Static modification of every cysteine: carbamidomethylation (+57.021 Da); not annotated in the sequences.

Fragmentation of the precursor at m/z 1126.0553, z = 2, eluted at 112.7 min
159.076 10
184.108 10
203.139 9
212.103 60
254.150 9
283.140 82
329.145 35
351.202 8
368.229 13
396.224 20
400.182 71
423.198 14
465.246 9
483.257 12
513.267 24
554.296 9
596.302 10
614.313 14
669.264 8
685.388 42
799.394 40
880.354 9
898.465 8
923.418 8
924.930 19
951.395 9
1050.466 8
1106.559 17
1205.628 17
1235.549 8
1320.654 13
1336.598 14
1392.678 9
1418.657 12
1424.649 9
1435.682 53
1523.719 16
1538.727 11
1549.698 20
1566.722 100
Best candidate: (+43.01)-VADALTNAVAHVDDMPNALSAL
Posterior probability: 0.99
Calculated mass: 2250.0950 Da
Mass error: +0.4 ppm
Explained intensity: 84%
Species: Homo sapiens
Measured neutral mass: 2250.096 Da
Residues the ladder does not order: V1-D3, N7-A8, A10-H11, P16-A18, L19-S20, A21-L22
Peak annotations:
mz,ion
159.08,int(SA)
184.11,int(PN-28)
203.14,y2
212.10,int(PN)
283.14,int(PNA)
329.15,b3
396.22,int(PNAL)
400.18,b4
423.20,int(AHVD)
483.26,int(PNALS)
513.27,b5
554.30,int(PNALSA)
596.30,b6-18
614.31,b6
685.39,y7
799.39,b8
898.47,b9
924.93,b18^2
1106.56,b11
1205.63,b12
1320.65,b13
1418.66,b14-17
1435.68,b14
1538.73,a15
1549.70,b15-17
1566.72,b15

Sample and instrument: organism=Homo sapiens. Conditions of this sample: material: lung tissue; clinical group: adjacent non-malignant lung tissue; method: nanoLC-MS/MS, Q Exactive Plus, data-dependent, label-free. Fragmentation was done with HCD.